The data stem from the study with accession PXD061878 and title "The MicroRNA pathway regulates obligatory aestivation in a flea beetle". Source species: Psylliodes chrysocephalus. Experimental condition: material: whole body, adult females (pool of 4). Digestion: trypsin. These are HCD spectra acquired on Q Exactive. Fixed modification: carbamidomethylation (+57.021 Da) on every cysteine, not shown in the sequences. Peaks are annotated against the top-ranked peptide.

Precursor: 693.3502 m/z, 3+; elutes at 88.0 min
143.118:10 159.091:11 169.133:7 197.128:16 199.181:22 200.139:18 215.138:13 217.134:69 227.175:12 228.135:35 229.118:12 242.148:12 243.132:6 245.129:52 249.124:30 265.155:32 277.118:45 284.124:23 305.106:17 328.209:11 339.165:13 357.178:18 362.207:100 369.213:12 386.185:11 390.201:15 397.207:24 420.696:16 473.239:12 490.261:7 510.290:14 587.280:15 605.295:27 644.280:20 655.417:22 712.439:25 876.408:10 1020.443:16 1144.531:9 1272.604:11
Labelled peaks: 249.124 a2, 265.155 y2, 277.118 b2, 339.165 internal ELN-H2O, 357.178 internal ELN, 362.207 y3, 390.201 b3, 473.239 b4-H2O, 490.261 y4, 587.280 b5-H2O, 605.295 b5, 1020.443 b9
Putative peptide: FELTNPCSAVELNIQPFV
ID confidence: probable, 90%
PTMs: only the fixed ones; Molecular formula: C94H144N22O29S; Theoretical neutral mass: 2077.0190 Da; Intensity explained: 39%; Protein match: Phenylalanine--tRNA ligase beta subunit (PSYICH_LOCUS367, A0A9P0CI58); Protein's organism: Psylliodes chrysocephalus; Measured neutral mass: 2077.029 Da